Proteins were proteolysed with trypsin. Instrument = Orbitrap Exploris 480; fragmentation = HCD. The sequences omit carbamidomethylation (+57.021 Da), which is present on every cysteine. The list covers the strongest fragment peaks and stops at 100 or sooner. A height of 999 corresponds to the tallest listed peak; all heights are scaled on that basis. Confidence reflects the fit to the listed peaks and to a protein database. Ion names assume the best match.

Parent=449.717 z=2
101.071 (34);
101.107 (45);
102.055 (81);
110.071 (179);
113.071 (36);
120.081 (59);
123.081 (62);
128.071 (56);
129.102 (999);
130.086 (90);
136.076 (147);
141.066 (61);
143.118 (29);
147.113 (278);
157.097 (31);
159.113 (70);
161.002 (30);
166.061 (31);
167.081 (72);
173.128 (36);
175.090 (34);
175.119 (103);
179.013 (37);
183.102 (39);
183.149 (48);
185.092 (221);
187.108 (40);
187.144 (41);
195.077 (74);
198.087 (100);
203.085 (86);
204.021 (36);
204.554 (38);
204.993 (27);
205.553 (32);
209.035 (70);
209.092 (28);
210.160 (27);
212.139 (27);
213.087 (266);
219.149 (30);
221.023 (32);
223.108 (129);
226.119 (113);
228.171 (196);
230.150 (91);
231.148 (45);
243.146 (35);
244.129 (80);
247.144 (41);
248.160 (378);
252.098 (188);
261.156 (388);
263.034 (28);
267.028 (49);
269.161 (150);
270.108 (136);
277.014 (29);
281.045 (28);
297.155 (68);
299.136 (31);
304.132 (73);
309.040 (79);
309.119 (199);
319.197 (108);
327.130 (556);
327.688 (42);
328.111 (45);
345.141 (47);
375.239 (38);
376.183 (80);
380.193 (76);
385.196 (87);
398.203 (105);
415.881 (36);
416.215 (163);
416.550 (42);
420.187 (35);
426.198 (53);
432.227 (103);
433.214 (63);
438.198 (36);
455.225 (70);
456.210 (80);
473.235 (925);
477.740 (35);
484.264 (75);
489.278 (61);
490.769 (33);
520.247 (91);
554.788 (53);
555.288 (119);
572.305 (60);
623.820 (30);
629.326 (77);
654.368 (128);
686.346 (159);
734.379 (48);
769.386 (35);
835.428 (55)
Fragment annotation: no ion series assigned
First choice: none found